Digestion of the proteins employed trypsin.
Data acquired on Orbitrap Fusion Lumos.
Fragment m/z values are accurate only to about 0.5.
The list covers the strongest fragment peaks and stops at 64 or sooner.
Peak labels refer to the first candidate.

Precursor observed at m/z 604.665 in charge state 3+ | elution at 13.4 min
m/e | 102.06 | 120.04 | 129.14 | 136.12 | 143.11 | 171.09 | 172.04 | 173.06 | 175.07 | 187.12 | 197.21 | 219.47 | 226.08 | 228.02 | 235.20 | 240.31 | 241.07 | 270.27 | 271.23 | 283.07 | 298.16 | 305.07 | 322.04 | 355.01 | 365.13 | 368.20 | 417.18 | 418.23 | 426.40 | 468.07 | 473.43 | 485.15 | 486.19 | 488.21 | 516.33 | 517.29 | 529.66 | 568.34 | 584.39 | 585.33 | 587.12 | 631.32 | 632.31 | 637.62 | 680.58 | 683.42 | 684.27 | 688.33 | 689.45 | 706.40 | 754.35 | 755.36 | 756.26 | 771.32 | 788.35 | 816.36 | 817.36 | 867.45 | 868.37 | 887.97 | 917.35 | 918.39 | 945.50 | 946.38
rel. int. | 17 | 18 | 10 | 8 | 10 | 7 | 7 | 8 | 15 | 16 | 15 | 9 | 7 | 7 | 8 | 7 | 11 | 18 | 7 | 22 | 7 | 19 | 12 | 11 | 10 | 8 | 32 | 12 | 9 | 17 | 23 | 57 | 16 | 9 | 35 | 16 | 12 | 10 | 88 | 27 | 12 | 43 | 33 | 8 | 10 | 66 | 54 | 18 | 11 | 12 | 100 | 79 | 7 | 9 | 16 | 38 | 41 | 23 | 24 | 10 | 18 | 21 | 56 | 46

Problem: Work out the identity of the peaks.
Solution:
ion	m/z
y1 +R	175.07
y2 +F	322.04
y3 +Y	485.15
y4 +V	584.39
y5 +V	683.42
y6 +A	754.35
y7 +I	867.45
b2 +RL	270.27
b3 +F	417.18
b4 +V	516.33
b5 +D	631.32
b6 +G	688.33
b7 +Q	816.36
b8 +E	945.50
b8^2+	473.43
b9^2+ +I	529.66
y2-NH3	305.07
a1	129.14
immonium F	120.04
immonium Y	136.12
b3 isotope	418.23
y3 isotope	486.19
b4 isotope	517.29
y4 isotope	585.33

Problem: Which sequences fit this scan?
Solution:
  RLFVDGQEIAVVYFR	0.99

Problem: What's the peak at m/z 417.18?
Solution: The annotation at m/z 417.18 is b3, which stands for the first 3 residues (RLF), charge 1+.

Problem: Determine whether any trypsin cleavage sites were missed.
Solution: 1; cleavage was missed after R1.

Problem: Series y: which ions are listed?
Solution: y1, y2, y3, y4, y5, y6 and y7.

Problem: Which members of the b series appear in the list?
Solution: b2, b3, b4, b5, b6, b7, b8 and b9.